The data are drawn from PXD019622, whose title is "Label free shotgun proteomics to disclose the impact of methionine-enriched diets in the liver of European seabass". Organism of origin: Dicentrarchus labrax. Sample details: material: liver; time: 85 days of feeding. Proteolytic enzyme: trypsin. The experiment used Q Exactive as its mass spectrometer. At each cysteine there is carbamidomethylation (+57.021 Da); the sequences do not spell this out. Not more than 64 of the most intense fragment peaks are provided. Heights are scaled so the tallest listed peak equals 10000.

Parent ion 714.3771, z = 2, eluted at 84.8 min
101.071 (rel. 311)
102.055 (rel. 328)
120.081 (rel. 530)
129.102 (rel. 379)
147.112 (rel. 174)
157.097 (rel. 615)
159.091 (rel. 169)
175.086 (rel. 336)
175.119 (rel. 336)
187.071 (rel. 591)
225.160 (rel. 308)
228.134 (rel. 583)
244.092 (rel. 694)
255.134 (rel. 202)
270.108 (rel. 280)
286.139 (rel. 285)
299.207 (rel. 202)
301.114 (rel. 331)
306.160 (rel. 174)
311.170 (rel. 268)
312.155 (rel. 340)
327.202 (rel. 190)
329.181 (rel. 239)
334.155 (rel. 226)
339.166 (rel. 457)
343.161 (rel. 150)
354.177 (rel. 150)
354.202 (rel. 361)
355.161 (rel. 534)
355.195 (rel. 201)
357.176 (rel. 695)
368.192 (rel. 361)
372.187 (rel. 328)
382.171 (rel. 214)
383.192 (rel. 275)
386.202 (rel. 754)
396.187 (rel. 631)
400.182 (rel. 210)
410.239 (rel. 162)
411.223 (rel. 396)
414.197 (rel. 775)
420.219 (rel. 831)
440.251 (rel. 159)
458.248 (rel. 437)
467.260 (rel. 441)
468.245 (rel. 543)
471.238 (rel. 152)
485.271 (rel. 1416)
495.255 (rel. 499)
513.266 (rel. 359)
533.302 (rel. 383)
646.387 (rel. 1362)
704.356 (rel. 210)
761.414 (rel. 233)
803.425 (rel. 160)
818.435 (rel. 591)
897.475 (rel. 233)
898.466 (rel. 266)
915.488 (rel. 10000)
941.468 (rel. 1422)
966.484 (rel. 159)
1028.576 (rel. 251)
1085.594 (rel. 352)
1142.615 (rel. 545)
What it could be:
- VGEGGLPGDLIGTSR (very strong, 99%)
Modified residues: none | Elemental formula: C60H102N18O22 | Calculated mass: 1426.7416 Da | Error: -1.4 ppm | Bond coverage: 11 of 14 | Organism: Dicentrarchus labrax | Residues whose order the peaks leave open: V1-G2, G12-S14
Fragment annotation:
915.488 → y9
485.271 → a6
646.387 → y6
420.219 → y4
357.176 → internal EGGL
244.092 → internal GEG
157.097 → b2
187.071 → internal GE
818.435 → y8
228.134 → internal GGL
1142.615 → y12
495.255 → b6-H2O
458.248 → y9^2
533.302 → y5
129.102 → a2
513.266 → b6
1085.594 → y11
175.119 → y1
301.114 → internal GEGG
102.055 → immonium E
372.187 → a5
286.139 → b3
270.108 → internal PGD
383.192 → internal LPGD
898.466 → y9-NH3
1028.576 → y10
761.414 → y7
897.475 → y9-H2O
382.171 → b5-H2O
400.182 → b5
343.161 → b4